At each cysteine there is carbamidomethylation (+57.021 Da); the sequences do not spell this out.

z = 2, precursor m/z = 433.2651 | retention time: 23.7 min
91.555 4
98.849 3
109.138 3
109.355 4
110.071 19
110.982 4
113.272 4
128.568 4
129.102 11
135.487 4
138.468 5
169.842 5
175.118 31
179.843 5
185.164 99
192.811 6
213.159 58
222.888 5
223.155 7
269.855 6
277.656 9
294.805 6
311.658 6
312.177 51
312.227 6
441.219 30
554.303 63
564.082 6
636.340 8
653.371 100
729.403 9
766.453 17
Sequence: VLVIEHR
Match probability: 99%
Theoretical neutral mass: 864.5181 Da | Share of listed intensity explained: 83% | Bond coverage: 6 of 6 | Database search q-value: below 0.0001 | Protein match: Superfamily I DNA and RNA helicase-like protein (Fjoh_3656, A5FDQ1) | Position in protein: 347-353 | Protein's organism: Flavobacterium johnsoniae | Residues whose order the peaks leave open: none
Peaks accounted for:
imm. H: 110.071
y1: 175.118
a2: 185.164
b2: 213.159
y4++: 277.656
y2: 312.177
b3: 312.227
y3: 441.219
y4: 554.303
y5-NH3: 636.340
y5: 653.371
y6: 766.453

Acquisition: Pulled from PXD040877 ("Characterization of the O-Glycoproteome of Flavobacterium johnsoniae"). Origin (species): Flavobacterium johnsoniae UW101. Recorded for this sample: strain: UW101; extract: SDS-PAGE gel bands, trypsin digest. Enzymatic digestion was performed using trypsin. MS used: Orbitrap Fusion Lumos.